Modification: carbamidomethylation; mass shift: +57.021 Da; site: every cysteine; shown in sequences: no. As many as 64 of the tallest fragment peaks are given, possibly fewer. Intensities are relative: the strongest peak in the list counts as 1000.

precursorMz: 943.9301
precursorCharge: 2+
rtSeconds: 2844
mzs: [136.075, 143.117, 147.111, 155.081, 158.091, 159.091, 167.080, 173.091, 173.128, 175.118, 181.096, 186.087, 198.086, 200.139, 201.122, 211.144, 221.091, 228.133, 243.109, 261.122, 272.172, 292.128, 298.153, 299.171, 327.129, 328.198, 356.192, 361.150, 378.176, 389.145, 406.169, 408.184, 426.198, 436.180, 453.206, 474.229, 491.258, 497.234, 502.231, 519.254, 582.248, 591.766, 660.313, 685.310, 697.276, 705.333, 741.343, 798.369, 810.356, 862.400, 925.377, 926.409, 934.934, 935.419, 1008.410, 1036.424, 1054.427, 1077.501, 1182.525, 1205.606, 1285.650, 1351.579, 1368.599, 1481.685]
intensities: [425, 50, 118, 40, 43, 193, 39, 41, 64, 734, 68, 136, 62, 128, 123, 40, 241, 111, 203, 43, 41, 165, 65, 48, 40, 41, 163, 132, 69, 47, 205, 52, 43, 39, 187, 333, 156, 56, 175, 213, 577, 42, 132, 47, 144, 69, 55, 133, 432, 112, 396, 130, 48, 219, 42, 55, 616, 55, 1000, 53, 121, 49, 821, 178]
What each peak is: y1 +R 175.118; y3 +YD 453.206; y4 +E 582.248; y5 +D 697.276; y6 +I 810.356; y7 +D 925.377; y8 +E 1054.427; y9 +K 1182.525; y9^2 591.766; y10 +W 1368.599; y11 +L 1481.685; y11^2 741.343; y12^2 +N 798.369; y14^2 +GA 862.400; b2 +YG 221.091; b3 +A 292.128; b4 +N 406.169; b5 +L 519.254; b6 +W 705.333; b9 +KED 1077.501; y1-17 158.091; y3-17 436.180; y8-18 1036.424; y10-17 1351.579; b4-17 389.145; b5-17 502.231; a4 378.176; a5 491.258; precursor-18^2 934.934; precursor-17^2 935.419; AN internal 186.087; NL-28 internal 200.139; NL internal 228.133; GAN internal 243.109; ANL internal 299.171; GANL internal 356.192; Imm-Y 136.075; Imm-W 159.091
Candidates, best first:
- YGANLWKEDIDEYDR: confident, 99%
Mods: none
Cleavages seen: 13 of 14
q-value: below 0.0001
Protein's organism: Phaeodactylum tricornutum
Measured neutral mass: 1885.846 Da
Order not shown by the fragments: Y13-D14

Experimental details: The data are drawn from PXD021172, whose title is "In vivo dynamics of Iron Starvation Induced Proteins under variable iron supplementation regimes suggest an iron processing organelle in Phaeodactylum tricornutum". organism=Phaeodactylum tricornutum. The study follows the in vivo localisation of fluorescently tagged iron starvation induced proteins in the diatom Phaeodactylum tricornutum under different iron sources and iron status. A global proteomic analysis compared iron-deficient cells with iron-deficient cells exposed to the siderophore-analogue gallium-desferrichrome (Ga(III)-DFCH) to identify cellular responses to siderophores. The sample: material: cells. The peptides come from proteins digested with trypsin. These spectra were measured on Q Exactive Plus.